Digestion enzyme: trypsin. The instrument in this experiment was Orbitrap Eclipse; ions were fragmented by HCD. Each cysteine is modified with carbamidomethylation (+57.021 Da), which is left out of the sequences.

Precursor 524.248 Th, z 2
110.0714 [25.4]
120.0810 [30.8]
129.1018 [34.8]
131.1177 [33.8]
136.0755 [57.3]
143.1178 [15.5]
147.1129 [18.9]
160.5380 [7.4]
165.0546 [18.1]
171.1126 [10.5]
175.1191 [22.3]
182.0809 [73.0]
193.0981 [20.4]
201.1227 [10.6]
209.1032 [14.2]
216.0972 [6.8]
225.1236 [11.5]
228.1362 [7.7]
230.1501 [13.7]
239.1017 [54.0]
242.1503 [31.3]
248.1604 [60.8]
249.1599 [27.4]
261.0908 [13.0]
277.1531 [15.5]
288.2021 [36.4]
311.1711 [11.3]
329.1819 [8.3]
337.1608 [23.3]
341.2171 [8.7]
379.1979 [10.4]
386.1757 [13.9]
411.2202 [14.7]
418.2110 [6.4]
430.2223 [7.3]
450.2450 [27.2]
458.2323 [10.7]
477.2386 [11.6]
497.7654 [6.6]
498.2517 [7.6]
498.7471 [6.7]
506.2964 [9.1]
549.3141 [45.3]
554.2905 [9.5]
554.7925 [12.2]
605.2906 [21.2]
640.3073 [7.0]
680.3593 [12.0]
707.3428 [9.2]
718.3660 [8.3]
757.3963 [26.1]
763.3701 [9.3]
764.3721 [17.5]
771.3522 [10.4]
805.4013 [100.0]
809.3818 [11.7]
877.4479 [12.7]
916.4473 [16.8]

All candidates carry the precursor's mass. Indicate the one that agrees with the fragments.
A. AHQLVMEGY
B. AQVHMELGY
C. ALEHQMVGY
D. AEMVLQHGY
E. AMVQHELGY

It's A: AHQLVMEGY.

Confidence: near certain
Labelled peaks:
y1: 182.08
y2: 239.10
b2: 209.10
b3: 337.16
b4: 450.25
b5: 549.31
b6: 680.36
internal QLV: 341.22
Imm-H: 110.07
Imm-Y: 136.08